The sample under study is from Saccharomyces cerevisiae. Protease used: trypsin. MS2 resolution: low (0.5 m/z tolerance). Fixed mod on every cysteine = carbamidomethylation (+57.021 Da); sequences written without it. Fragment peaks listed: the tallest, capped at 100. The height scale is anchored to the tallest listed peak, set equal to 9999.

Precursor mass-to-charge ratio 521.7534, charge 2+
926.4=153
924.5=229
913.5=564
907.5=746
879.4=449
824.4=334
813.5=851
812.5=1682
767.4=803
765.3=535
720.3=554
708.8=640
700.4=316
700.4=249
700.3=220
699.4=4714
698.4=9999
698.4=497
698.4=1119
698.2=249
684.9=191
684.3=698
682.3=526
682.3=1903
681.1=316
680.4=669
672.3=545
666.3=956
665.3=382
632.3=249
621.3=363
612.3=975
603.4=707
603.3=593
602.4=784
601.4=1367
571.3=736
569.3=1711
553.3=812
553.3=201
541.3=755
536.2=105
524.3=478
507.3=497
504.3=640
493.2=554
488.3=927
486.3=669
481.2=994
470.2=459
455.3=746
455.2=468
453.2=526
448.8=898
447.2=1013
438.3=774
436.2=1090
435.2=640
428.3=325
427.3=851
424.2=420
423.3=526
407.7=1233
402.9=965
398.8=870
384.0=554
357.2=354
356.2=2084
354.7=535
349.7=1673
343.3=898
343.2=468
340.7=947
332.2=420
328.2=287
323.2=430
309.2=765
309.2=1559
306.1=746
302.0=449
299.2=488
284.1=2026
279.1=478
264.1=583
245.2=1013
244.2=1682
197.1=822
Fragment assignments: 244.2 [y2], 343.3 [y3], 601.4 [y5], 698.4 [y6], 349.7 [y6^2+], 812.5 [y7], 913.5 [y8], 571.3 [b5], 455.3 [y4-17], 680.4 [y6-18], 328.2 [b3-17], 553.3 [b5-18], 682.3 [b6-18], 879.4 [b8-17], 672.3 [a6], 699.4 [y6 M+1], 813.5 [y7 M+1]
Ranking:
  ETNPEEVPK [99%]
PTMs: none | Chemical formula: C44H71N11O18 | Theoretical neutral mass: 1041.4979 Da | Precursor mass error: -5.4 ppm | Share of listed intensity explained: 39% | Bond coverage: 7 of 8 | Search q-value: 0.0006 | Order not fixed by the main ion series: P8-K9